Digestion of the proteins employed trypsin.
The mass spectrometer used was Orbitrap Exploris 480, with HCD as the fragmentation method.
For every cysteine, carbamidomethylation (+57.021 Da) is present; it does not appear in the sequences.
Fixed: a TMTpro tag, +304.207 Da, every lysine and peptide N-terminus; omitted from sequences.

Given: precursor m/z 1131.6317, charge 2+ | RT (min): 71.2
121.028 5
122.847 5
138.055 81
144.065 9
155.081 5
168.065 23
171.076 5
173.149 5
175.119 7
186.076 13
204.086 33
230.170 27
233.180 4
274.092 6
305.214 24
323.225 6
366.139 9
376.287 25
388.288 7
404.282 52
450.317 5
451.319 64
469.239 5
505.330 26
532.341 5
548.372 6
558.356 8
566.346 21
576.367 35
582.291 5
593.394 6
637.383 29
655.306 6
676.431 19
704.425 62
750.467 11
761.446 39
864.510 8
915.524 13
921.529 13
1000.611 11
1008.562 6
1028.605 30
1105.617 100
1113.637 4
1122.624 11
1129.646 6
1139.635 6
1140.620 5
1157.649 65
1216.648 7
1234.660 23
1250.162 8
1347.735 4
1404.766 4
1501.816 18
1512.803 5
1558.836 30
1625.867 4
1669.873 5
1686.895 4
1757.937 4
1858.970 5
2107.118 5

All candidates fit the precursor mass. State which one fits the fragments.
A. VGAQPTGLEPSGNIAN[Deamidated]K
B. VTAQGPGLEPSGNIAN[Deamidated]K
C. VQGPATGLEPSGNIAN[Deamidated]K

The answer is B.

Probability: 0.99
What each peak is:
155.08: internal-GP
305.21: intact tag
376.29: a1
404.28: b1
451.32: y1
469.24: internal-PSGNI
505.33: b2
548.37: a3
558.36: b3-18
566.35: y2
576.37: b3
637.38: y3
676.43: a4
704.43: b4
750.47: y4
761.45: b5
864.51: y5
915.52: b7
921.53: y6
1000.61: a8
1008.56: y7
1028.61: b8
1105.62: y8
1122.62: p-18^2
1129.65: a9
1139.64: b9-18
1140.62: b9-17
1157.65: b9
1216.65: y9-18
1234.66: y9
1347.74: y10
1404.77: y11
1501.82: y12
1512.80: b13
1558.84: y13
1625.87: b14
1669.87: y14-17
1686.90: y14
1757.94: y15
1858.97: y16